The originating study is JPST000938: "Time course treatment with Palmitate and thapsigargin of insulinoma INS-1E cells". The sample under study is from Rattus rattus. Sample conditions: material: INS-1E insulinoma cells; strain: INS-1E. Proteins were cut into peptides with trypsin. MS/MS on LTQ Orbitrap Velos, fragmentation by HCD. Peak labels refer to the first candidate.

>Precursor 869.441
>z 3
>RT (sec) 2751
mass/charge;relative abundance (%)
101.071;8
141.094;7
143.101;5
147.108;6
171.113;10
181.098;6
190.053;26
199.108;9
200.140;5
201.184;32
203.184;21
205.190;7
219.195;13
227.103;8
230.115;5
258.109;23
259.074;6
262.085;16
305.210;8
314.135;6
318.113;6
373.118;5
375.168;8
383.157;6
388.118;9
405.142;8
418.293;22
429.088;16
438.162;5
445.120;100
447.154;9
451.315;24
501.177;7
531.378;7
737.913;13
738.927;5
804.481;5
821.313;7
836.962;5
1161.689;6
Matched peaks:
451.315 → y1
1161.689 → y7
737.913 → y10 2+
836.962 → y12 2+
190.053 → b1
318.113 → b2
447.154 → b3
821.313 → b6
383.157 → b3-CH4SO
101.071 → imm. Q
305.210 → cleaved tag
Hits: {"[+42.0106]-M[+15.9949]QEM[+15.9949]NLLPTPESPVTRQEK[+304.2054]": "good"}
Formula: C103[13C]7H184N29[15N]O38S2
Explained intensity: 24%
Bond coverage: 8 of 18
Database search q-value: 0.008
Protein match: Proteasome 26S subunit, ATPase 3 (Psmc3, A0A8I5ZUG8)
Protein positions: 1-19